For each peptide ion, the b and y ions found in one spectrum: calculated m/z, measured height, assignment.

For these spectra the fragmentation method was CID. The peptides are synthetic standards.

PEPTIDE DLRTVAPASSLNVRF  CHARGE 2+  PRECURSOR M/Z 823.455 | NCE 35
322.187;4 y2|377.216;1 b7^2+
385.219;9 b3|412.735;2 b8^2+
421.256;3 y3|447.246;1 y8^2+
456.251;5 b9^2+|486.267;3 b4
495.772;2 y9^2+|499.767;2 b10^2+
531.291;1 y10^2+|535.299;4 y4
556.309;2 b11^2+|585.336;10 b5
613.330;4 b12^2+|631.349;2 y12^2+
648.383;4 y5|656.373;25 b6
662.865;5 b13^2+|709.399;30 y13^2+
735.415;6 y6|740.915;48 b14^2+
753.425;5 b7|765.941;999 y14^2+
824.462;1 b8|893.484;4 y8
911.495;7 b9|990.537;69 y9
998.527;7 b10|1061.574;39 y10
1111.611;9 b11|1160.642;18 y11
1225.654;9 b12|1261.690;37 y12
1324.722;6 b13|1417.791;1 y13

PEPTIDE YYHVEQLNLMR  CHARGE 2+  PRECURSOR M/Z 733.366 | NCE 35
306.159;34 y2|327.134;14 b2
419.243;40 y3|452.239;5 y7^2+
464.193;291 b3|467.227;5 b7^2+
501.774;17 y8^2+|524.248;5 b8^2+
533.286;91 y4|563.261;127 b4
570.303;999 y9^2+|580.790;4 b9^2+
646.311;92 b10^2+|646.370;92 y5
651.835;102 y10^2+|692.304;126 b5
774.429;126 y6|820.362;64 b6
903.472;574 y7|933.446;78 b7
1002.540;359 y8|1047.489;34 b8
1139.599;67 y9|1160.573;41 b9
1291.614;51 b10|1302.662;2 y10

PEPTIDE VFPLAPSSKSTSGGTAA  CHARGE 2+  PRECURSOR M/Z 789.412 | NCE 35
247.144;7 b2|262.140;3 y3
319.161;1 y4|344.197;9 b3
376.183;4 y5|390.198;1 y9^2+
433.714;1 y10^2+|457.281;20 b4
463.215;8 y6|464.269;1 b9^2+
477.230;1 y11^2+|525.757;4 y12^2+
528.318;205 b5|558.308;1 b11^2+
561.275;14 y13^2+|564.262;4 y7
617.817;2 y14^2+|625.371;6 b6
630.335;3 b13^2+|651.294;12 y8
658.846;7 b14^2+|666.344;999 y15^2+
709.370;41 b15^2+|712.403;5 b7
739.878;31 y16^2+|744.888;65 b16^2+
779.389;5 y9|799.435;2 b8
866.421;8 y10|927.530;10 b9
953.453;9 y11|1014.562;11 b10
1050.506;492 y12|1115.609;19 b11
1121.543;74 y13|1202.642;20 b12
1234.627;9 y14|1259.663;6 b13
1316.684;6 b14|1331.680;28 y15
1417.732;2 b15